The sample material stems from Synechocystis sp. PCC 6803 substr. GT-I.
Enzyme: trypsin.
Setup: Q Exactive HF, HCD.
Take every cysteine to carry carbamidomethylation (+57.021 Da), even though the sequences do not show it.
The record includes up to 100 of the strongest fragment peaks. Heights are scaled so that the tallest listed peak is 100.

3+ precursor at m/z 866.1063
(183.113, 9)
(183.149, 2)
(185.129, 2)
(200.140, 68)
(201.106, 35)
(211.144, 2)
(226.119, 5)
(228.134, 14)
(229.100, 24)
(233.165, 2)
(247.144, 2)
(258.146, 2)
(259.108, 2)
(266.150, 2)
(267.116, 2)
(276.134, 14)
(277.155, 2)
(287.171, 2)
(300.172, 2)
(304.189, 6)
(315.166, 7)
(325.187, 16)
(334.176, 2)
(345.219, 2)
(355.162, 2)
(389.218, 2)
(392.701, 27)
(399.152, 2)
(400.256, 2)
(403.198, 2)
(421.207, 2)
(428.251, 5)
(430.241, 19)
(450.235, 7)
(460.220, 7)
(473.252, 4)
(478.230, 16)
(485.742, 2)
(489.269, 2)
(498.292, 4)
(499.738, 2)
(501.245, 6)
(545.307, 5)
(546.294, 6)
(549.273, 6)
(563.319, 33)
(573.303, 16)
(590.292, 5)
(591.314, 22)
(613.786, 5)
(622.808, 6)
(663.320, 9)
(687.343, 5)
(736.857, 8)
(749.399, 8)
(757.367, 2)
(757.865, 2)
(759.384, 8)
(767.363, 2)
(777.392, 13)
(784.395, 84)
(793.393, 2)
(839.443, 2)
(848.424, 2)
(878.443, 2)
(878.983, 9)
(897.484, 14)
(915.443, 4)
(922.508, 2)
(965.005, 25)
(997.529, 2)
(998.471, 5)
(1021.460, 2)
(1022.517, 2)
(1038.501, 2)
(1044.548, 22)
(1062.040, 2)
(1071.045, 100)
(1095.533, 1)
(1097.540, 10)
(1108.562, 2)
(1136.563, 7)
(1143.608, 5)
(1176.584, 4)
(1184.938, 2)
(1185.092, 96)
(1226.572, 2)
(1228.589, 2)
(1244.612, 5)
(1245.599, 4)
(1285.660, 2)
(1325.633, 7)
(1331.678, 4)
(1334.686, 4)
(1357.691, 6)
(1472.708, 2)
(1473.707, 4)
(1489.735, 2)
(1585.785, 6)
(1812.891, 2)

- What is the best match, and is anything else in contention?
  1. NLPMPDGDRLGVGMVFLPQEPSAR 99%

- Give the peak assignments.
  183.149	LP-CO internal
200.140	a2
201.106	PM-CO internal
211.144	LP internal
226.119	PQ internal
228.134	b2
229.100	PM internal
247.144	VF internal
325.187	b3
355.162	PQE internal
392.701	y7²⁺
430.241	y4
687.343	y6
767.363	y7-NH3
784.395	y7
878.983	y16²⁺
897.484	y8
965.005	y18²⁺
1022.517	y19²⁺
1044.548	y9
1062.040	y20-H2O²⁺
1071.045	y20²⁺
1136.563	y21²⁺
1143.608	y10
1176.584	y22-NH3²⁺
1185.092	y22²⁺
1331.678	y12

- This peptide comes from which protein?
  Ferredoxin-dependent glutamate synthase 2 (gltS, P55038), residues 99 to 122.

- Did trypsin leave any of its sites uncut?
  Cleavage was missed after R9, for a total of 1.

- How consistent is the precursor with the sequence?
  The computed m/z is 866.1052; the error is therefore +1.3 ppm.

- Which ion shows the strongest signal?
  The identity of the m/z 1071.045 peak is y20²⁺: the last 20 residues (PDGDRLGVGMVFLPQEPSAR), charge 2+.